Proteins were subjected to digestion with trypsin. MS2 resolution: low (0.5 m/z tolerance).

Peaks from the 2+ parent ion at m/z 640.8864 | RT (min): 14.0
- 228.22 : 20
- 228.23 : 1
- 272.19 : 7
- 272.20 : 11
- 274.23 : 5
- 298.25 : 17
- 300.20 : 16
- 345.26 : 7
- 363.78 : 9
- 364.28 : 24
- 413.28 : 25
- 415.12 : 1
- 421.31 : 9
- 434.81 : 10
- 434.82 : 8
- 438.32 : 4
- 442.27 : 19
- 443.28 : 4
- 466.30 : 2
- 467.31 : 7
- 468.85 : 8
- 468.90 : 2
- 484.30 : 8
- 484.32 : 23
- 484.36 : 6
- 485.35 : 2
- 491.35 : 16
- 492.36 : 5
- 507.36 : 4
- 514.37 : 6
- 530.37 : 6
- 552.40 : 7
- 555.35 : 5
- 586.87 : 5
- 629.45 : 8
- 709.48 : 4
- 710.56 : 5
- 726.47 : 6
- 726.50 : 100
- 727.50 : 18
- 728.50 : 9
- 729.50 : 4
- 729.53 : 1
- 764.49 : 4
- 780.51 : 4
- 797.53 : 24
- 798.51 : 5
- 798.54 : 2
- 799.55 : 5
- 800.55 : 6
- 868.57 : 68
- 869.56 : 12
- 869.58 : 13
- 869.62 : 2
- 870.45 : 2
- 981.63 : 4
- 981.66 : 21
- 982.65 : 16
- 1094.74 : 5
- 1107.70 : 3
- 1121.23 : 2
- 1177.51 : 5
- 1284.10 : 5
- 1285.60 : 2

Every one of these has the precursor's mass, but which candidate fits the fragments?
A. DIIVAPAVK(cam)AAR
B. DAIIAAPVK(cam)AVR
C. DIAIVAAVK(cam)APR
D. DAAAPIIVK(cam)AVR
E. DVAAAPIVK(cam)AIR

Choice B (DAIIAAPVK(cam)AVR). In terms of matched b and y ions, the counts are 0 for A, 17 for B, 7 for C, 6 for D and 0 for E.

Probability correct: 0.90
Peak identities: 726.50 (y6); 868.57 (y8); 413.28 (b4); 797.53 (y7); 484.32 (b5); 981.66 (y9); 727.50 (y6 M+1); 982.65 (y9 M+1); 491.35 (y9²⁺); 300.20 (b3); 869.56 (y8 M+1); 272.20 (a3); 434.81 (y8²⁺); 363.78 (y6²⁺); 468.85 (b9²⁺); 629.45 (y5); 467.31 (b5-NH3); 345.26 (y3); 530.37 (y4); 274.23 (y2); 798.51 (y7 M+1); 1094.74 (y10); 555.35 (b6); 780.51 (y7-NH3); 709.48 (y6-NH3); 466.30 (b5-H2O)